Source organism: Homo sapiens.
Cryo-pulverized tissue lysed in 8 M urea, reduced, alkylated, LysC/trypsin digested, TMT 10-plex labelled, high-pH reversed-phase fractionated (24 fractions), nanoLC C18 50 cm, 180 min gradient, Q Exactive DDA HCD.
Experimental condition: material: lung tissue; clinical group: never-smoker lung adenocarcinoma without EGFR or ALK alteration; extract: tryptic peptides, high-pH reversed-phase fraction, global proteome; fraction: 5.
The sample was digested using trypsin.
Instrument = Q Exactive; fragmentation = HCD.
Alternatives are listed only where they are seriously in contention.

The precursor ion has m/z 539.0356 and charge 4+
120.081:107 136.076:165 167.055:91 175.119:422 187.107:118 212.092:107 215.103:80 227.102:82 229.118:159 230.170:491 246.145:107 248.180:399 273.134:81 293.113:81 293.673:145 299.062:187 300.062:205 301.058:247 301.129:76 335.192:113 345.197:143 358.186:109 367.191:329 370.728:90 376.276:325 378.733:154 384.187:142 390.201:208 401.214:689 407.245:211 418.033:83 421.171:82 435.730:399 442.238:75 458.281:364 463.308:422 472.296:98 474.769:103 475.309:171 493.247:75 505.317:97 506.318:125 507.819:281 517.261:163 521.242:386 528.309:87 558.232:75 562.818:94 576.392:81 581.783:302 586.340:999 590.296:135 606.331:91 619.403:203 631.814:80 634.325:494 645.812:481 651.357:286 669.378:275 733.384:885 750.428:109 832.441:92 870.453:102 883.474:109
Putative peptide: [TMT6plex]-C[Carbamidomethyl]MLVHYEQLVLHPER
How sure: almost certain
Modifications: a TMT 6/10/11-plex tag on the N-terminus and carbamidomethylation on C1
Molecular formula: C93[13C]4H154N25[15N]O25S2
Calculated monoisotopic mass: 2152.1124 Da
Precursor error: +0.4 ppm
Matched intensity: 37%
Backbone bonds with an ion: 11 of 14
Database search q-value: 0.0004
Source protein: Protein-tyrosine sulfotransferase 1 (TPST1, O60507)
Protein positions: 234-248
Precursor neutral mass: 2152.113 Da
Order not shown by the fragments: V4-H5, L11-H12, P13-E14
Ion assignments: [(401.214, "y(3)"), (634.325, "b(3)"), (230.170, "whole tag"), (645.812, "b(8)(2+)"), (175.119, "y(1)"), (435.730, "b(5)(2+)"), (521.242, "b(2)"), (581.783, "b(7)(2+)"), (651.357, "y(5)"), (390.201, "b(1)"), (136.076, "imm(Y)"), (517.261, "b(6)(2+)"), (384.187, "y(3)-NH3"), (750.428, "y(6)"), (870.453, "b(5)"), (606.331, "a(3)"), (421.171, "internal-YEQ"), (493.247, "a(2)"), (558.232, "internal-HYEQ")]